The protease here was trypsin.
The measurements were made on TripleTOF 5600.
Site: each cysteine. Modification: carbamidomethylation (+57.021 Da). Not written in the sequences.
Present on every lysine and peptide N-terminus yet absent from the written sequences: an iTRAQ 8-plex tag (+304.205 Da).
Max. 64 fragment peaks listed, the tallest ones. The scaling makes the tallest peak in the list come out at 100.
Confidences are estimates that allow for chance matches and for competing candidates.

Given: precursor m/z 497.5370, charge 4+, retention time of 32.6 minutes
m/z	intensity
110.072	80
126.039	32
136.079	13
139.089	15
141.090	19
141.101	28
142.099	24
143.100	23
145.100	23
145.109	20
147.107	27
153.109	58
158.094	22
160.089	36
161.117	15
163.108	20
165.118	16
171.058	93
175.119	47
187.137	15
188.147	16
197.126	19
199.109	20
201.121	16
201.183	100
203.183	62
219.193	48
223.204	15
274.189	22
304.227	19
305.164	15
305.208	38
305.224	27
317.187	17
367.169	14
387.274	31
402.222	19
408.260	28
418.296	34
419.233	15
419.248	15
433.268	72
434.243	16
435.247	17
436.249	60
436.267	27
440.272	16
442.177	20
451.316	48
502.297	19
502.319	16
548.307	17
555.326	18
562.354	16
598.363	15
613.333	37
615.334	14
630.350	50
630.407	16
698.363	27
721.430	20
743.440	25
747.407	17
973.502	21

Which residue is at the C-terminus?
Arginine (R).

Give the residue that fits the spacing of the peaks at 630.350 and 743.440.
The residue matching the gap of 113.090 is leucine or isoleucine (L/I), residue mass 113.084.

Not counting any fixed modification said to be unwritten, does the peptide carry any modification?
No modifications to list.

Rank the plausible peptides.
MFDKNLQDLVR
Conf.: 99%
Runners-up: n/a

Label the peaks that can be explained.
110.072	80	unassigned
126.039	32	unassigned
136.079	13	unassigned
139.089	15	unassigned
141.090	19	unassigned
141.101	28	unassigned
142.099	24	unassigned
143.100	23	unassigned
145.100	23	unassigned
145.109	20	unassigned
147.107	27	unassigned
153.109	58	unassigned
158.094	22	y1-NH3
160.089	36	unassigned
161.117	15	unassigned
163.108	20	unassigned
165.118	16	unassigned
171.058	93	unassigned
175.119	47	y1
187.137	15	unassigned
188.147	16	unassigned
197.126	19	unassigned
199.109	20	unassigned
201.121	16	unassigned
201.183	100	unassigned
203.183	62	unassigned
219.193	48	unassigned
223.204	15	unassigned
274.189	22	y2
304.227	19	unassigned
305.164	15	unassigned
305.208	38	unassigned
305.224	27	unassigned
317.187	17	unassigned
367.169	14	unassigned
387.274	31	y3
402.222	19	unassigned
408.260	28	a1
418.296	34	unassigned
419.233	15	unassigned
419.248	15	unassigned
433.268	72	unassigned
434.243	16	unassigned
435.247	17	unassigned
436.249	60	b1
436.267	27	unassigned
440.272	16	unassigned
442.177	20	unassigned
451.316	48	unassigned
502.297	19	y4
502.319	16	unassigned
548.307	17	unassigned
555.326	18	a2
562.354	16	unassigned
598.363	15	unassigned
613.333	37	y5-NH3
615.334	14	unassigned
630.350	50	y5
630.407	16	unassigned
698.363	27	unassigned
721.430	20	unassigned
743.440	25	y6
747.407	17	unassigned
973.502	21	unassigned

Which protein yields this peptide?
AP-3 complex subunit delta-1 (Ap3d1, O54774), residues 13 to 23.

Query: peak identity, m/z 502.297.
The peak at m/z 502.297 belongs to y4, i.e. the last 4 residues (DLVR), charge 1+.